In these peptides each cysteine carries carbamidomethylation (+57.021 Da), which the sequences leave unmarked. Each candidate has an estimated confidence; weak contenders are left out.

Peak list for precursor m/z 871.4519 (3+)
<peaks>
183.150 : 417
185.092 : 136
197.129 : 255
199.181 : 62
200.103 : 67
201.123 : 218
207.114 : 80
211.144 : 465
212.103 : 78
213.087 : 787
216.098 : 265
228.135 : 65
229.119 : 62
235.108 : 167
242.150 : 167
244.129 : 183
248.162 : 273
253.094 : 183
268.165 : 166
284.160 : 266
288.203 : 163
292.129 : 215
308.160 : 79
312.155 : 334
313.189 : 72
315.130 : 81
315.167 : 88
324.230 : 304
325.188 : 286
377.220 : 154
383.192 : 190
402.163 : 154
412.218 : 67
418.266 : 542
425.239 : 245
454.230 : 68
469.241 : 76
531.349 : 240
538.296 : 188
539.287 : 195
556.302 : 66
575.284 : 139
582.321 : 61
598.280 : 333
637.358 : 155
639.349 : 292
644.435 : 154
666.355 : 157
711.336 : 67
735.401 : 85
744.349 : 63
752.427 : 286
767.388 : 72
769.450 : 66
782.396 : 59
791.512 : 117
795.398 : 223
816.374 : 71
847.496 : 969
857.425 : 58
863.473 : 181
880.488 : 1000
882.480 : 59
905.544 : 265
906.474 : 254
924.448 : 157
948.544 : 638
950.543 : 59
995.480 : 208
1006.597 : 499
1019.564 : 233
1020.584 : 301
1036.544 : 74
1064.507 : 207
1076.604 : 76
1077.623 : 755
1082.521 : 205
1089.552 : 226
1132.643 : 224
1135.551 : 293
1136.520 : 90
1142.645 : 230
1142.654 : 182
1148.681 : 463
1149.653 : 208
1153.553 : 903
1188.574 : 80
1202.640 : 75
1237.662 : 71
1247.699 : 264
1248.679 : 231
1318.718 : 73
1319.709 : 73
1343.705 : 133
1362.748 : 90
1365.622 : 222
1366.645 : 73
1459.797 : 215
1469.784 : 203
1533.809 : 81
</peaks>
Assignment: KLNFYEEASAPDVAATNFLIGLTK
Assignment confidence: very likely
Modified residues: none
Elemental formula: C120H186N28O37
Monoisotopic mass: 2611.3534 Da
Precursor error: -7.5 ppm
Matched intensity: 36%
Bonds covered: 17 of 23
Neutral mass: 2611.334 Da
Order not shown by the fragments: K1-Y5, G21-L22, T23-K24
Interpreted peaks: 248.16 -> y2 +TK, 418.27 -> y4 +GL, 531.35 -> y5 +I, 644.44 -> y6 +L, 791.51 -> y7 +F, 905.54 -> y8 +N, 1006.60 -> y9 +T, 1077.62 -> y10 +A, 1148.68 -> y11 +A, 1362.75 -> y13 +DV, 1459.80 -> y14 +P, 666.36 -> b5, 795.40 -> b6 +E, 924.45 -> b7 +E, 995.48 -> b8 +A, 1082.52 -> b9 +S, 1153.55 -> b10 +A, 1365.62 -> b12 +PD, 201.12 -> y4-NH3(2+), 1064.51 -> b9-H2O, 1135.55 -> b10-H2O, 1136.52 -> b10-NH3, 1089.55 -> b20-NH3(2+), 242.15 -> VAA internal, 244.13 -> AAT internal, 312.16 -> PDV internal, 383.19 -> APDV internal, 454.23 -> PDVAA internal

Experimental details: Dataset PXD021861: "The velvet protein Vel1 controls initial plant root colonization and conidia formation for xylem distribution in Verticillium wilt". Organism of origin: Verticillium dahliae JR2. Conditions of this sample: strain: JR2; material: mycelium; medium: potato dextrose medium; time: 72 h growth; extract: GFP-Trap affinity pull-down. Cleaved with trypsin. Acquired on Q Exactive HF. Fragment peaks have been charge-reduced to 1+ wherever their charge could be determined.